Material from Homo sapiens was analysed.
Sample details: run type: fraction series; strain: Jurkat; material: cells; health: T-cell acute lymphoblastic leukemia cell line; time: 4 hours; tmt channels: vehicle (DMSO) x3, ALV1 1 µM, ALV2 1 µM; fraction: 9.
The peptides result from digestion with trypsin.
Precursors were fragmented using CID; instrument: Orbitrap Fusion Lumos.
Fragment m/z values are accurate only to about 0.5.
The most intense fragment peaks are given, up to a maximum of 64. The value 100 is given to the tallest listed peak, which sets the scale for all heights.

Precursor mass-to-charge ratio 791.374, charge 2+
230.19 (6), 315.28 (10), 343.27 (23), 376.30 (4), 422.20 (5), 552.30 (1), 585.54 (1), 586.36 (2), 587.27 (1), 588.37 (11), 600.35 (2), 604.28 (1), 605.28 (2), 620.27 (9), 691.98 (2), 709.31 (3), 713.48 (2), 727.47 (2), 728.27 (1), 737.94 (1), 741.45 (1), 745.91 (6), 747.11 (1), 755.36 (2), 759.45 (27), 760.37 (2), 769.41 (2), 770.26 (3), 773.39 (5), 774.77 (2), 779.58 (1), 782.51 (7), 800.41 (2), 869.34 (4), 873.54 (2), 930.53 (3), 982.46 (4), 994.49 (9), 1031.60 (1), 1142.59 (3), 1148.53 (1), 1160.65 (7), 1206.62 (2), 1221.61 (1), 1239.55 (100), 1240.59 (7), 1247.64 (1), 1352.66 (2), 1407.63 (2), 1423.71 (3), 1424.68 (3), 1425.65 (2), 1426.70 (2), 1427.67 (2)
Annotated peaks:
422.20  y3
709.31  y6
869.34  y7
982.46  y8
1239.55  y10
620.27  y10^2
343.27  b1
600.35  b3
713.48  b4
873.54  b5
930.53  b6
1031.60  b7
1160.65  b8
1247.64  b9
1407.63  b10
315.28  a1
782.51  precursor-H2O^2
1240.59  y10 isotope
Putative IDs: {"(tmt)-IPC(cam)LC(cam)GTESC(cam)R": "99%"}
Modified residues: a TMT 6/10/11-plex tag on the N-terminus, carbamidomethylation on C3, carbamidomethylation on C5 and carbamidomethylation on C10
Chemical formula: C60[13C]4H109N18[15N]O21S3
Monoisotopic mass: 1580.7312 Da
Intensity explained: 61%
Bonds covered: 9 of 10
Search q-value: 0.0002
Precursor neutral mass: 1580.733 Da
Order not shown by the fragments: P2-C3